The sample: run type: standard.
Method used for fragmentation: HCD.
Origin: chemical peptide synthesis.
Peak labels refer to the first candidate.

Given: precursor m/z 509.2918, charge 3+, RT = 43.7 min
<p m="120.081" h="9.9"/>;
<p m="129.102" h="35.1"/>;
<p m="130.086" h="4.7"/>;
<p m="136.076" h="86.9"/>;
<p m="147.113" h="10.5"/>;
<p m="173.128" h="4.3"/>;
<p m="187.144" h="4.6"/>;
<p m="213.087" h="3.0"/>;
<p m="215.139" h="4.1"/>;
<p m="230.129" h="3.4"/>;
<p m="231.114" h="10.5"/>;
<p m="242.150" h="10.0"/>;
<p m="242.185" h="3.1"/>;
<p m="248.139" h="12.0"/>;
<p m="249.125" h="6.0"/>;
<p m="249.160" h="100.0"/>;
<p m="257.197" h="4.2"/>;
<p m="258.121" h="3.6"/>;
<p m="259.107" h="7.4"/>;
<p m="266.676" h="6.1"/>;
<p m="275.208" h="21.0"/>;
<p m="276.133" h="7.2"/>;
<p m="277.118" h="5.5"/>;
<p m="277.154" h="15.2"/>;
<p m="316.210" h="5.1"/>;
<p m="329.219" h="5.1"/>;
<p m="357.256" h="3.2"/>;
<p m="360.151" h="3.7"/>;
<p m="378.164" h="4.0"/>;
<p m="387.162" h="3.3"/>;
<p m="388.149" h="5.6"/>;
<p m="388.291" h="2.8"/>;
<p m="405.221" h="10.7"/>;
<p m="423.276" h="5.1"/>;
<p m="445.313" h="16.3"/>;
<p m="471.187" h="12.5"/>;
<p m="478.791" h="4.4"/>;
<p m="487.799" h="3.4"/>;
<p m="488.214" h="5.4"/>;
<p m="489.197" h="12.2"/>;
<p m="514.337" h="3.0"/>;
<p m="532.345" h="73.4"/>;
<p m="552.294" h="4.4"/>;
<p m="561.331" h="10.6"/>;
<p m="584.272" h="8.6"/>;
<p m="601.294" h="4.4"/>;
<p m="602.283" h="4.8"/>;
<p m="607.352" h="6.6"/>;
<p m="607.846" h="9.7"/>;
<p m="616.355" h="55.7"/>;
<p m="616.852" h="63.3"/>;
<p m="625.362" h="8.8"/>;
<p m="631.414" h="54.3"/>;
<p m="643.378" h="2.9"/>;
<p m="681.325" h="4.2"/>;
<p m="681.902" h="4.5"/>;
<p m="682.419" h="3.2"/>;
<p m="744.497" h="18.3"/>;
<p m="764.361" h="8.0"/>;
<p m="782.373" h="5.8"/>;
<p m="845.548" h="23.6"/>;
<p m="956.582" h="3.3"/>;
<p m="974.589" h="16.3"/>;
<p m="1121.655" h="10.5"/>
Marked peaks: 120.08 = immonium F; 129.10 = y1-H2O; 130.09 = y1-NH3; 136.08 = immonium Y; 147.11 = y1; 187.14 = int TL-CO; 215.14 = int TL; 242.15 = int IQ; 242.19 = int IK; 248.14 = int QF-CO; 249.13 = int FE-CO; 249.16 = a2; 257.20 = y2-H2O; 259.11 = int FE-H2O; 266.68 = y5++; 275.21 = y2; 276.13 = int QF; 277.12 = int FE; 277.15 = b2; 316.21 = y6++; 378.16 = int FET; 388.29 = y3; 423.28 = y8++; 445.31 = y4; 478.79 = y9-H2O++; 487.80 = y9++; 514.34 = y5-H2O; 532.35 = y5; 561.33 = y10++; 616.36 = y11-H2O++; 616.85 = y11-NH3++; 625.36 = y11++; 631.41 = y6; 681.33 = b5; 681.90 = y12++; 744.50 = y7; 764.36 = b6-H2O; 782.37 = b6; 845.55 = y8; 956.58 = y9-H2O; 974.59 = y9; 1121.66 = y10
Suggested sequence: YIQFETLVSGIKK
Probability: 99%
Mods: none; Calculated monoisotopic mass: 1524.8552 Da; Precursor error: -1.1 ppm; Bond coverage: 12 of 12; Residues the ladder does not order: none